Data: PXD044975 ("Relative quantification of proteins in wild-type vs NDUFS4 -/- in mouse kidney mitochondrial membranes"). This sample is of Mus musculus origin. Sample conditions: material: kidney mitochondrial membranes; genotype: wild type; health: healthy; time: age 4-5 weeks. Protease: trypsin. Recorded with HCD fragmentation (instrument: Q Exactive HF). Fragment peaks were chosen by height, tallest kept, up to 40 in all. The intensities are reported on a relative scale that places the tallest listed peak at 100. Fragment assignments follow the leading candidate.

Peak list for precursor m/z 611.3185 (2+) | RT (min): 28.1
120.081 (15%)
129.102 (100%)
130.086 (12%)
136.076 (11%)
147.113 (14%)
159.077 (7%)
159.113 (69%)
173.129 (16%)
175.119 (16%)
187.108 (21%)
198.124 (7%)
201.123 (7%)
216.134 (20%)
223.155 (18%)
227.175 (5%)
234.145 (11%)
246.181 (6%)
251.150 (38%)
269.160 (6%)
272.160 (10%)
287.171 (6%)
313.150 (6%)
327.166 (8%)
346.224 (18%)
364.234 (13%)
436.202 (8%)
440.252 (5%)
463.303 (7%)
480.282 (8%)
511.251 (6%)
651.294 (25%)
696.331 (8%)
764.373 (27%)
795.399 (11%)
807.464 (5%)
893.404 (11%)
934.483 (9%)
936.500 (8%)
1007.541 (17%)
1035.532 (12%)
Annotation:
147.113: y1
234.145: y2
436.202: y4
651.294: y6
764.373: y7
934.483: y9
1035.532: y10
187.108: b2
129.102: y1-H2O
130.086: y1-NH3
216.134: y2-H2O
327.166: b4-H2O
440.252: b5-H2O
159.113: a2
272.160: int. TGL
Ranked matches: {"SVTGLLSQSDSK": "99%"}
Mods: none
Chemical formula: C50H88N14O21
Precursor error: -2.0 ppm
Intensity explained: 56%
Cleavages seen: 7 of 11
Observed mass: 1220.622 Da
Cleavage: one end was not made by the enzyme
Residues whose order the peaks leave open: S1-V2, G4-L5, S7-Q8, S9-D10